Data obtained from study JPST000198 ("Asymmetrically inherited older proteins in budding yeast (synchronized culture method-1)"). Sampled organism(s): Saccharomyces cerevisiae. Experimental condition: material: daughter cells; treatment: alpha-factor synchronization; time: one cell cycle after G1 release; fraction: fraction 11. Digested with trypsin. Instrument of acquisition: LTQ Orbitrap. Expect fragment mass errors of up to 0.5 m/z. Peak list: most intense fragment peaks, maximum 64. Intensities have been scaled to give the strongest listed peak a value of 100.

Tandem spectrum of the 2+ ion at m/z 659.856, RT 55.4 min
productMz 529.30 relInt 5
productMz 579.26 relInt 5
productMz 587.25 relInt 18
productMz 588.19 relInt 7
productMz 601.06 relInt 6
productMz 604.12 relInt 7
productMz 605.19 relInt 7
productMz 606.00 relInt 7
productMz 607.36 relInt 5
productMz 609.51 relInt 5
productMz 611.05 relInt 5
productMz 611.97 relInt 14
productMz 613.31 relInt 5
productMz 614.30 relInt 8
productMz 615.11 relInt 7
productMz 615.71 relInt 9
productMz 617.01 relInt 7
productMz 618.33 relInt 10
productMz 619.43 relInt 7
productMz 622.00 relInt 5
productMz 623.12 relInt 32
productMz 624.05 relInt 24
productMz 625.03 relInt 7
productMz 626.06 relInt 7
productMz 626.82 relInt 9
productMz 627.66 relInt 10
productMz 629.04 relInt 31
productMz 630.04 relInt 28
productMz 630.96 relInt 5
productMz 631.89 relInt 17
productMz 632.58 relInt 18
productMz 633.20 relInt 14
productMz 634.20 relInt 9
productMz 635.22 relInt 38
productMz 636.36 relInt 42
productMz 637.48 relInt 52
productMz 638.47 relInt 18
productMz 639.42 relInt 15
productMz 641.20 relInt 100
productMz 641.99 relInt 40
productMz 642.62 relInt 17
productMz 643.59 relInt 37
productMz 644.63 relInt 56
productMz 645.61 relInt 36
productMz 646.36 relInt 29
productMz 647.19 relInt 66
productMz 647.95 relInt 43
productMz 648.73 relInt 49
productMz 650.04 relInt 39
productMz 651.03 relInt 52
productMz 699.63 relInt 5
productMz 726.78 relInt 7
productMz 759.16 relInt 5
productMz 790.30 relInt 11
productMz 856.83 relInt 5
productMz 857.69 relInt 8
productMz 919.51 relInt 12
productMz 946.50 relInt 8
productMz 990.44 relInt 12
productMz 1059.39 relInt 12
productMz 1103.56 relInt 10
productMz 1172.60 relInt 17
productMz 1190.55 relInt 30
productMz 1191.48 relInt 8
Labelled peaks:
* 790.30 = y6+
* 919.51 = y7+ +E
* 990.44 = y8+ +A
* 1103.56 = y9+ +L
* 1190.55 = y10+ +S
* 529.30 = b5+
* 946.50 = b8+ +C[Carbamidomethyl]QE
* 1059.39 = b9+ +L
* 1172.60 = b10+ +L
* 613.31 = y5-NH3+
* 651.03 = precursor-H2O++
* 1191.48 = y10+ M+1
Best candidate: KSLAEC[Carbamidomethyl]QELLK
How sure: fairly confident, 90%
Chemical formula: C56H99N15O19S
Bond coverage: 8 of 10
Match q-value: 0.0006
Protein: Protein phosphatase PP2A regulatory subunit A (TPD3, P31383)
Organism: Saccharomyces cerevisiae